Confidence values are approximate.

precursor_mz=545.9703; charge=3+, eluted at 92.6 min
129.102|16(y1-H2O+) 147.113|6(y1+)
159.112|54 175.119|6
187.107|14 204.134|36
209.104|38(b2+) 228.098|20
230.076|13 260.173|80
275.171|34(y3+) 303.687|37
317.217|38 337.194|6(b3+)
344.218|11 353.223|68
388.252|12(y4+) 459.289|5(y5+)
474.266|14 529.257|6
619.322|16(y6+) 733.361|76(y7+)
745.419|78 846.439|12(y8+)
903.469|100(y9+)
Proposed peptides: {"HAKPISVGLNC(cam)ALGAK": "almost certain, 98%"}
Chemical formula: C71H122N22O20S; Precursor mass error: -2.2 ppm; Matched intensity: 40%; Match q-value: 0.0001; Measured neutral mass: 1634.889 Da

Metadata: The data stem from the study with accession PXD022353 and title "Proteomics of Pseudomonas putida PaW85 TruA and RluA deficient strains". The sample was obtained from Pseudomonas putida KT2440. Conditions of this sample: strain: PaW85 (KT2440 isogenic); material: whole cells; genotype: rluA deletion; medium: M9 glucose + casamino acids; time: mid-log phase. Proteins were proteolysed with trypsin. The instrument was LTQ Orbitrap XL.